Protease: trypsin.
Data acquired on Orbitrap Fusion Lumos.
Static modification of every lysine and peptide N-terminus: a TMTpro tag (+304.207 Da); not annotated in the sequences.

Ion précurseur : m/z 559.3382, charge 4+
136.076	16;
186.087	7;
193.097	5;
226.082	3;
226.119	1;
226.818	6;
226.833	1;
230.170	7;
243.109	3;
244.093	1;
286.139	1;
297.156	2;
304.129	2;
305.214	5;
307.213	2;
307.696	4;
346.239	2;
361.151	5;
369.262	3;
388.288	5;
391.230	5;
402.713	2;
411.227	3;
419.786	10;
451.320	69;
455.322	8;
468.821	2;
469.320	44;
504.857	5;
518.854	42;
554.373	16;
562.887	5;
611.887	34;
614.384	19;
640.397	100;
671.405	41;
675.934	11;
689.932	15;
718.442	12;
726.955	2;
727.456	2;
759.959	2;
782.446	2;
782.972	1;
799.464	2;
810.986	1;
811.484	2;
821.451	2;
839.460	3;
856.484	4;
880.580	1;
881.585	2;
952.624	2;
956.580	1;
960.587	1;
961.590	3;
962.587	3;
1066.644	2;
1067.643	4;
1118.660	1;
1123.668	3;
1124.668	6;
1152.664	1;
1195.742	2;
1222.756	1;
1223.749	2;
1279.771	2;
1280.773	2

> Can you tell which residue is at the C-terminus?
Lysine (K).

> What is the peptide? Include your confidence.
KTVVADGVGQGYK
Posterior probability: 99%

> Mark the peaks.
- 136.076: imm. Y
- 186.087: int(GQ)
- 243.109: int(GQG)
- 244.093: int(ADG)
- 286.139: int(VAD)
- 305.214: tag ion
- 307.696: y2++
- 369.262: b1++
- 419.786: b2++
- 451.320: y1
- 469.320: b3++
- 518.854: b4++
- 554.373: b5++
- 611.887: b6++
- 614.384: y2
- 640.397: b7++
- 671.405: y3
- 689.932: b8++
- 718.442: b9++
- 799.464: y4
- 810.986: b11++
- 811.484: b11++ iso1
- 839.460: y5-NH3
- 856.484: y5
- 1222.756: b6
- 1223.749: b6 iso1